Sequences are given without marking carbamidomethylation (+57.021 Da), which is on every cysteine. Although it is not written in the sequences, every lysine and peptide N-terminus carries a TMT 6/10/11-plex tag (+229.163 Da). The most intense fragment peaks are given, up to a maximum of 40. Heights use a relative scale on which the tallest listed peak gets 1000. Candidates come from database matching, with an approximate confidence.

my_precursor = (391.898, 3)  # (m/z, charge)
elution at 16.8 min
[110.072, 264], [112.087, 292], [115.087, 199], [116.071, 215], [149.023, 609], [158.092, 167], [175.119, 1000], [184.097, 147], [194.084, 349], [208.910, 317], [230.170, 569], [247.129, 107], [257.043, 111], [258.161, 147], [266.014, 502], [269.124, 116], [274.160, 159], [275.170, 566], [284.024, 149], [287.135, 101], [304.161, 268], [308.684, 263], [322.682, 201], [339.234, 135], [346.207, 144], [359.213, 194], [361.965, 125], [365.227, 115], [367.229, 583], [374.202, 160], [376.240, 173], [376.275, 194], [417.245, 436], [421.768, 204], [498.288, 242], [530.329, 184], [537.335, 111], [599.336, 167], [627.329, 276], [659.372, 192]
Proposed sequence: ERELIER
How sure: 99%
Other contenders: none in contention
Molecular formula: C47[13C]4H89N14[15N]O16; Calculated monoisotopic mass: 1172.6716 Da; Explained intensity: 41%; Backbone bonds with an ion: 6 of 6; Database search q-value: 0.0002; Source protein: Calcium uniporter protein, mitochondrial (MCU, Q8NE86); Location: 200-206; Organism: Homo sapiens
Peak identities:
m/z 175.119: y1
m/z 230.170: cleaved tag
m/z 417.245: y3
m/z 112.087: immonium R-NH3
m/z 627.329: b3-NH3
m/z 304.161: y2
m/z 498.288: b2-NH3
m/z 322.682: b3++
m/z 359.213: b1
m/z 659.372: y5
m/z 530.329: y4
m/z 158.092: y1-NH3
m/z 258.161: b2++
m/z 287.135: y2-NH3

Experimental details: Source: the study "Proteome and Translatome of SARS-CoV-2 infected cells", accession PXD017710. The biological material was derived from Homo sapiens. Sample conditions: run type: fraction series; material: cells; fraction: 1. The sample was digested using trypsin. The spectra come from Q Exactive HF, and fragmentation was by HCD.